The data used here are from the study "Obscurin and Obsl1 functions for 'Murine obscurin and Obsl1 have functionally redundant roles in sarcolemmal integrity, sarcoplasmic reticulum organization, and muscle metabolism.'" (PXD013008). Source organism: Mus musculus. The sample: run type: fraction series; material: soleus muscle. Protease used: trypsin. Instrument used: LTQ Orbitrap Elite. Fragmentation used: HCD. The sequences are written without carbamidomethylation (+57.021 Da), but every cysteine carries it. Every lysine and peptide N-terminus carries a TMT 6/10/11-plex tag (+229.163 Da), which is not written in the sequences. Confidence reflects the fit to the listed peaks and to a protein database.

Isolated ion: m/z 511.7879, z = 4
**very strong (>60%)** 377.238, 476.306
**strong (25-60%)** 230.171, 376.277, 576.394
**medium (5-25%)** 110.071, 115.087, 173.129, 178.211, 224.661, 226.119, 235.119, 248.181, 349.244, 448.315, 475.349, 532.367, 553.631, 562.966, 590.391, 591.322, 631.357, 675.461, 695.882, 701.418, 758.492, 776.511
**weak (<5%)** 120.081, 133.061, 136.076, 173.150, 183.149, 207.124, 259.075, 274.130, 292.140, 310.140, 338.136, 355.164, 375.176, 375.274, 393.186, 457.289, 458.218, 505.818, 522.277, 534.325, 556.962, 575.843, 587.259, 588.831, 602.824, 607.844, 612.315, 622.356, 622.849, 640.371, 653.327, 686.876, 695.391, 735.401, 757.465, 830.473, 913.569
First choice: FVPQEM[Oxidation]GPHTVTVK (prob. 0.99)
Modifications: oxidation on M6; Molecular formula: C87[13C]8H152N20[15N]2O25S; Error: -0.2 ppm; Share of listed intensity explained: 76%; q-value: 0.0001; From protein: Filamin-C (Flnc, Q8VHX6); Residues: 2279-2292; Observed mass: 2043.122 Da
Peak labels: immonium H (110.071), immonium F (120.081), internal PH-28 (207.124), internal PQ (226.119), tag ion (230.171), internal PH (235.119), internal GPH (292.140), a1 (349.244), internal PQE (355.164), y1 (376.277), b1 (377.238), a2 (448.315), y6(2+) (457.289), y2 (475.349), b2 (476.306), y7(2+) (505.818), y8(2+) (534.325), y9-64(2+) (575.843), y3 (576.394), y9(2+) (607.844), y4 (675.461), b4 (701.418), y5-18 (758.492), y5 (776.511), b5 (830.473), y6 (913.569)